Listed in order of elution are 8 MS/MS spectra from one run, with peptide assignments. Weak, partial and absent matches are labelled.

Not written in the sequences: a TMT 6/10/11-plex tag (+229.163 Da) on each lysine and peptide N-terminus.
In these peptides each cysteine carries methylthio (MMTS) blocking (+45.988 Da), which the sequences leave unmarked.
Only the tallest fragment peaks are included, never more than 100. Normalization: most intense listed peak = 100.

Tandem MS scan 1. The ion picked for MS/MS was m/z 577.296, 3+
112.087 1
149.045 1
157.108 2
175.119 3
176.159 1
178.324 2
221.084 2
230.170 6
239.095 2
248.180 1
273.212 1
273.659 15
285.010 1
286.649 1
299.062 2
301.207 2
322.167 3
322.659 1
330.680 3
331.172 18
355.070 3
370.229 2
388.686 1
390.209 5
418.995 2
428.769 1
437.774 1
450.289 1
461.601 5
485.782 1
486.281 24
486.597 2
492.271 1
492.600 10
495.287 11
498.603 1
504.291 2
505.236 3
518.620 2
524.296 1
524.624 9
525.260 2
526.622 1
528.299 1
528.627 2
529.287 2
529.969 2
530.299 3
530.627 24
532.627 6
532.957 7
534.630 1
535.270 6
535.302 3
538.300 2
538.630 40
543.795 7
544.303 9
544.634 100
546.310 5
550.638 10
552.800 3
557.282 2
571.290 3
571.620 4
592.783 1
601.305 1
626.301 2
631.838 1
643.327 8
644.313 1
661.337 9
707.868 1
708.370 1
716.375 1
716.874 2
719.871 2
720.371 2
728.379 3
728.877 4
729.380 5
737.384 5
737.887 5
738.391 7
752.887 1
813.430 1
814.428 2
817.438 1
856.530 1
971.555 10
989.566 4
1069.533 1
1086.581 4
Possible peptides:
1) AS(ph)KEDN(deam)RAGSR (fairly high, 90%)
Identified fragments: 112.087 = immonium R-NH3, 157.108 = y1-H2O, 175.119 = y1, 230.170 = cleaved tag, 273.212 = a1, 273.659 = y5^2+, 301.207 = b1, 322.167 = y6-H2O^2+, 322.659 = y6-NH3^2+, 331.172 = y6^2+, 370.229 = b2-H3PO4, 388.686 = y7^2+, 390.209 = y4, 428.769 = b4-H3PO4^2+, 486.281 = b5-H3PO4^2+, 525.260 = internal-S(ph)K, 528.299 = y5-H2O, 529.287 = y5-NH3, 535.270 = b5^2+, 543.795 = b6-H3PO4^2+, 544.634 = prec-H3PO4^3+, 546.310 = y5, 571.290 = prec-H2O^3+, 571.620 = prec-NH3^3+, 592.783 = b6^2+, 631.838 = y9^2+, 643.327 = y6-H2O, 644.313 = y6-NH3, 661.337 = y6, 856.530 = b4-H3PO4, 971.555 = b5-H3PO4, 1069.533 = b5, 1086.581 = b6-H3PO4

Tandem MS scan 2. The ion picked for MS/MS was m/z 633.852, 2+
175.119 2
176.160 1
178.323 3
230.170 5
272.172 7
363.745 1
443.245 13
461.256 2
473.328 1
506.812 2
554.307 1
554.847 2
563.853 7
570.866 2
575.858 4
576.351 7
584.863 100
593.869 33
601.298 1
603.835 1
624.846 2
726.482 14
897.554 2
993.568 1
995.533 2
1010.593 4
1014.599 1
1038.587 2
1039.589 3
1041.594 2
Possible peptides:
1) SGS(ph)PKPR (fairly high, 85%)
2) S(ph)GSPKPR (very low, 10%)
Identified fragments, assuming the first: 175.119 = y1, 230.170 = cleaved tag, 272.172 = y2, 363.745 = y4^2+, 443.245 = b3-H3PO4, 584.863 = prec-H3PO4^2+, 624.846 = prec-H2O^2+, 726.482 = y4, 897.554 = b5-H3PO4, 995.533 = b5

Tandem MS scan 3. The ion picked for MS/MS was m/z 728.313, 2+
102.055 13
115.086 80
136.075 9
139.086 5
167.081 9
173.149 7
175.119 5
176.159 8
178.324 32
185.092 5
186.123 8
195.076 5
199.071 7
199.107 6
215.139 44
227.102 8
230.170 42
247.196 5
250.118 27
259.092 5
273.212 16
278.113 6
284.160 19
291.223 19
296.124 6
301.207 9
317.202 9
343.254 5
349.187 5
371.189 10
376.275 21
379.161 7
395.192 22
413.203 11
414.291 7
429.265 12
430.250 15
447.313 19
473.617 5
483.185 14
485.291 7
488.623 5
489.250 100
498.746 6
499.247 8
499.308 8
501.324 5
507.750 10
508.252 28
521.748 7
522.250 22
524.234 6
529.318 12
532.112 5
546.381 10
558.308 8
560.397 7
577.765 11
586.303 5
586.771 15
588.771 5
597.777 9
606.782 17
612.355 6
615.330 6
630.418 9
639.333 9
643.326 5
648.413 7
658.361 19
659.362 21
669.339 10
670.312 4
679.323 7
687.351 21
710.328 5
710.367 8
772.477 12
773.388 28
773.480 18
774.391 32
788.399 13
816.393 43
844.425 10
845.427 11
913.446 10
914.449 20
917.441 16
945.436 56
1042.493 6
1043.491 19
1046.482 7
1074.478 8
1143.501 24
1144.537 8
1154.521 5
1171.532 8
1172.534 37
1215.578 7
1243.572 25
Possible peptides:
1) SGDPTEEES(ph)PV (high, 99%)
Identified fragments: 102.055 = immonium E, 215.139 = y2, 230.170 = cleaved tag, 284.160 = y3-H3PO4, 317.202 = b1, 413.203 = y4-H3PO4, 489.250 = b3, 558.308 = a4, 586.303 = b4, 669.339 = b5-H2O, 679.323 = prec-H3PO4^2+, 687.351 = b5, 788.399 = a6, 816.393 = b6, 917.441 = a7, 945.436 = b7, 1046.482 = a8, 1074.478 = b8, 1143.501 = b9-H3PO4

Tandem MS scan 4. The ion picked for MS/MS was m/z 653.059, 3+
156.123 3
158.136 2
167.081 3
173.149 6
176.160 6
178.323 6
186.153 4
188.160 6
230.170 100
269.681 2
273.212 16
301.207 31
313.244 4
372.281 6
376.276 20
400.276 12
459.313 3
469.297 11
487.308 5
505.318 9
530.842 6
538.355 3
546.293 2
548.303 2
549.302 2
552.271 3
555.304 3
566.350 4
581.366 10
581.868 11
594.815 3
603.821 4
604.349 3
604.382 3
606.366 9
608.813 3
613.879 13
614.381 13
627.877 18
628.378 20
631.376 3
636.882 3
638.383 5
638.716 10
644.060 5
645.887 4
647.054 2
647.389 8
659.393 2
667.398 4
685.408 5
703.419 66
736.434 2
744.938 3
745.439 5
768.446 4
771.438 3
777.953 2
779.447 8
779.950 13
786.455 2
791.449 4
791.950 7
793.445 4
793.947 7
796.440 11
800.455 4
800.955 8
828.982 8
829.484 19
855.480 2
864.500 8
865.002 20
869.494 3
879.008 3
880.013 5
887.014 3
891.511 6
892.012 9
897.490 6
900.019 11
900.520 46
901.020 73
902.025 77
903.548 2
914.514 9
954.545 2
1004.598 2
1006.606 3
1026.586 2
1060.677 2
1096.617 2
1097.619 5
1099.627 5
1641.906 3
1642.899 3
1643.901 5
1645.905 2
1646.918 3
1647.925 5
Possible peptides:
1) AVS(-h2o)PTETKPTEK (fairly high, 85%)
2) anything else (very low, 15%)
Identified fragments: 230.170 = cleaved tag, 273.212 = a1, 301.207 = b1, 372.281 = a2, 376.276 = y1, 400.276 = b2, 469.297 = b3, 487.308 = y2-H2O, 505.318 = y2, 530.842 = y5^2+, 538.355 = a4, 566.350 = b4, 581.366 = y6^2+, 581.868 = y6^2+ iso1, 606.366 = y3, 627.877 = b8^2+, 628.378 = b8^2+ iso1, 636.882 = y7-H2O^2+, 645.887 = y7^2+, 647.054 = prec-H2O^3+, 667.398 = b5, 685.408 = y4-H2O, 703.419 = y4, 744.938 = y9^2+, 745.439 = y9^2+ iso1, 768.446 = a6, 779.447 = y10^2+, 779.950 = y10^2+ iso1, 786.455 = internal-PTETK, 791.449 = b11^2+, 796.440 = b6, 828.982 = y11^2+, 869.494 = a7, 897.490 = b7, 1060.677 = y5

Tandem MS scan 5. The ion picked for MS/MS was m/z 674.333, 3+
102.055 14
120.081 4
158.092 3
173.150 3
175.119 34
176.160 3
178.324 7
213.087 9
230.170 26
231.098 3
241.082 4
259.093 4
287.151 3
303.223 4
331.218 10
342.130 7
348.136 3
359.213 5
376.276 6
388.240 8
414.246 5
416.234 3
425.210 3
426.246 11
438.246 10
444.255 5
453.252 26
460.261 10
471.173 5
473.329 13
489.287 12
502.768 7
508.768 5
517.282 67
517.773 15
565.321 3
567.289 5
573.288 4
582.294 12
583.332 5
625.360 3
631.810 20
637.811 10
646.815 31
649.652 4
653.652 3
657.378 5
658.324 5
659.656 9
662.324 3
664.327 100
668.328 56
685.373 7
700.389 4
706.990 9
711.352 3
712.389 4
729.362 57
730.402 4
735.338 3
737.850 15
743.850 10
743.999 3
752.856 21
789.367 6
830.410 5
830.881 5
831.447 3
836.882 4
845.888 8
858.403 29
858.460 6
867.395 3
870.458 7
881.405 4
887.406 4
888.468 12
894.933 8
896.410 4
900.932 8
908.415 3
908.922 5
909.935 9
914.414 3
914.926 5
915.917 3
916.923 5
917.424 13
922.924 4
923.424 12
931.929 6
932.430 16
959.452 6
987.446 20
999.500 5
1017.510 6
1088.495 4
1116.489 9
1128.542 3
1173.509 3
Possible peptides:
1) TGEPDEEEGTFRSS(-h2o)IR (low, 45%)
2) TGEPDEEEGTFRS(-h2o)SIR (low, 45%)
Identified fragments, assuming the first: 102.055 = immonium E, 120.081 = immonium F, 158.092 = y1-NH3, 175.119 = y1, 213.087 = internal-PD, 230.170 = cleaved tag, 231.098 = internal-EE-CO, 241.082 = internal-EE-H2O, 259.093 = internal-EE, 303.223 = a1, 331.218 = b1, 342.130 = internal-EPD, 388.240 = b2, 426.246 = y4-H2O, 444.255 = y4, 453.252 = y8^2+, 471.173 = internal-EPDE, 489.287 = a3, 508.768 = y9-H2O^2+, 517.282 = b3, 517.773 = y9^2+, 573.288 = y10-H2O^2+, 582.294 = y10^2+, 583.332 = y5-NH3, 637.811 = y11-H2O^2+, 646.815 = y11^2+, 668.328 = prec-H2O^3+, 711.352 = b5-H2O, 729.362 = b5, 730.402 = y6-NH3, 743.850 = y13-H2O^2+, 752.856 = y13^2+, 789.367 = b12^2+, 830.410 = a6, 831.447 = y7-NH3, 836.882 = y15-H2O^2+, 845.888 = y15^2+, 858.403 = b6, 867.395 = b14^2+, 888.468 = y8-NH3, 914.926 = b15-H2O^2+, 959.452 = a7, 987.446 = b7, 1017.510 = y9-NH3, 1088.495 = a8, 1116.489 = b8, 1173.509 = b9

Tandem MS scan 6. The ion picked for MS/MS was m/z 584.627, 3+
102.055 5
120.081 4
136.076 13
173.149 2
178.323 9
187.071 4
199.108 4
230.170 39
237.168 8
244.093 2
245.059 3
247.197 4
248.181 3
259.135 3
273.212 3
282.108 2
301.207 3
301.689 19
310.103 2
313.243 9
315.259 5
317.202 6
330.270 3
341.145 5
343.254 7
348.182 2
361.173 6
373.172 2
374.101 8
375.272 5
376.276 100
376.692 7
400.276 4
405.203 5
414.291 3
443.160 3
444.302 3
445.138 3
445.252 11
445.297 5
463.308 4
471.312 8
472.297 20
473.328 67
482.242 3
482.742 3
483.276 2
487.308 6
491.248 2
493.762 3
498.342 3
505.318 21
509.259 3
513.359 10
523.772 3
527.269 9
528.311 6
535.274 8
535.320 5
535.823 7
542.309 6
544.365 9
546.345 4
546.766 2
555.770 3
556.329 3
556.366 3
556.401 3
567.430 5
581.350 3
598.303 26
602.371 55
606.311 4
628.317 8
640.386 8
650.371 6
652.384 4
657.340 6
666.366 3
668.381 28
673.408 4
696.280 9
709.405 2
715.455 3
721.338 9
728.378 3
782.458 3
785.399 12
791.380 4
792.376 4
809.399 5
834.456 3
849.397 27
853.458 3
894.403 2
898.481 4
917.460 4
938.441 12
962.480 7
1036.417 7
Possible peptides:
1) ASM(ox)ADAGLYTCK with an M+1 precursor (high, 99%)
Identified fragments: 136.076 = immonium Y, 230.170 = cleaved tag, 244.093 = internal-DAG, 273.212 = a1, 301.207 = b1, 376.276 = y1, 535.274 = b3, 542.309 = b4-CH4SO, 606.311 = b4, 657.340 = b5-CH4SO, 721.338 = b5, 728.378 = b6-CH4SO, 785.399 = b7-CH4SO, 792.376 = b6, 849.397 = b7, 898.481 = b8-CH4SO, 962.480 = b8

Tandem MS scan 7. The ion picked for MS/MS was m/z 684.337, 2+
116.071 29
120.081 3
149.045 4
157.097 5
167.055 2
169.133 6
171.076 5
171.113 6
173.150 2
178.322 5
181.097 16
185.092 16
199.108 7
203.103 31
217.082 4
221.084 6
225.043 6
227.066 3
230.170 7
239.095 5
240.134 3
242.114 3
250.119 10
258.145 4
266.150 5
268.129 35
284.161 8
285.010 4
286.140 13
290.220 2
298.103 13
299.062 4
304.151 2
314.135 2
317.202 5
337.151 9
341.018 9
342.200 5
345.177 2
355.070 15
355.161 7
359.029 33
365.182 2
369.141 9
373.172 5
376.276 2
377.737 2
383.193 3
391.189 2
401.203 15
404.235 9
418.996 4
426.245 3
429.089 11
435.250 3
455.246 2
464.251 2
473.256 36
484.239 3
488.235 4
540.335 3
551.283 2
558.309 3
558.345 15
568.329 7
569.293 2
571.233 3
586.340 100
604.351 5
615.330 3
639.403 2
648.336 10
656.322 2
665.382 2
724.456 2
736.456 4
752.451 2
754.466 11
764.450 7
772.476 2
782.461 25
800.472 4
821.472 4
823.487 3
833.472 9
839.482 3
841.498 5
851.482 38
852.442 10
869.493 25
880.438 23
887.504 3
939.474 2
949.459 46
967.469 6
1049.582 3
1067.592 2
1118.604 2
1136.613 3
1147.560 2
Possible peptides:
1) SSS(ph)LPVSPTSP (high, 98%)
Identified fragments: 116.071 = y1, 171.113 = internal-PT-CO, 181.097 = internal-PT-H2O, 185.092 = y2-H2O, 199.108 = internal-PT, 203.103 = y2, 230.170 = cleaved tag, 266.150 = internal-PVS-H2O, 284.161 = internal-PVS, 286.140 = y3-H2O, 304.151 = y3, 317.202 = b1, 373.172 = internal-SPTS, 383.193 = y4-H2O, 401.203 = y4, 404.235 = b2, 473.256 = b3-H3PO4, 488.235 = y5, 569.293 = y6-H2O, 571.233 = b3, 586.340 = b4-H3PO4, 782.461 = b6-H3PO4, 852.442 = a6, 869.493 = b7-H3PO4, 880.438 = b6, 939.474 = a7, 949.459 = b7-H2O, 967.469 = b7, 1067.592 = b9-H3PO4, 1147.560 = b9-H2O

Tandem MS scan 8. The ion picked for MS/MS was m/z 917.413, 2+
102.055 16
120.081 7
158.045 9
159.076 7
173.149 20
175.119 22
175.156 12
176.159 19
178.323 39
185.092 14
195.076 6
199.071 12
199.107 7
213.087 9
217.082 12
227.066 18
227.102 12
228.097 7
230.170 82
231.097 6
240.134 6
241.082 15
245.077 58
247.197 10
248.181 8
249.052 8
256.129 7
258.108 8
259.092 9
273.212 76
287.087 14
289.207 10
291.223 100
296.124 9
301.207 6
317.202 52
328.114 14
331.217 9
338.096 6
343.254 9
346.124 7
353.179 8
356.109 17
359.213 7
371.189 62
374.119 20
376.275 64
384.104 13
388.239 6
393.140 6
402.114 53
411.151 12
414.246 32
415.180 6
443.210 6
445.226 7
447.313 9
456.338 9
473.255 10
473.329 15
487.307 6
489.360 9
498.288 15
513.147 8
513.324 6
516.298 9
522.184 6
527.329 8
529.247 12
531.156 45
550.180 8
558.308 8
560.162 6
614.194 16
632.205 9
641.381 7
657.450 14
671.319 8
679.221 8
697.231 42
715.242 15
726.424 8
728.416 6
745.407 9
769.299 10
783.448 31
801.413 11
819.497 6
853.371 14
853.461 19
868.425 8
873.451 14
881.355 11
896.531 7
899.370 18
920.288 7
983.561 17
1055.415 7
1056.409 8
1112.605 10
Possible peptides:
1) SSS(ph)CESLGAQLPAAR with an M+2 precursor (low, 60%)
2) SS(ph)SCESLGAQLPAAR with an M+2 precursor (very low, 25%)
3) anything else (very low, 15%)
Identified fragments, assuming the first: 102.055 = immonium E, 175.119 = y1, 230.170 = cleaved tag, 289.207 = a1, 317.202 = b1, 414.246 = y4, 473.255 = b3-H3PO4, 527.329 = y5, 726.424 = y7, 783.448 = y8, 896.531 = y9, 983.561 = y10, 1112.605 = y11

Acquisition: Organism(s): Mus musculus. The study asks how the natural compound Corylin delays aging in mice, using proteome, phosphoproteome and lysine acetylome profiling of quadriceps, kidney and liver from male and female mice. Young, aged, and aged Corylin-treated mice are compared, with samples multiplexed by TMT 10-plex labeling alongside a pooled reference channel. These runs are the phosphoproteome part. Tissue proteins extracted, trypsin digested, TMT 10-plex labeled and pooled; acetyl-lysine immunoaffinity enrichment, then TiO2 phosphopeptide enrichment of flow-through; 2D nanoLC-MS/MS on Dionex UltiMate 3000 with Orbitrap Fusion Lumos, MS2 quantification. Recorded for this sample: strain: C57BL/6J; material: quadriceps muscle; extract: TiO2 phosphopeptide enrichment (acetyl-lysine flow-through); sex: male; mixed groups: young, aged, aged + Corylin, pooled reference. Cleavage enzyme: trypsin. MS used: Orbitrap Fusion Lumos.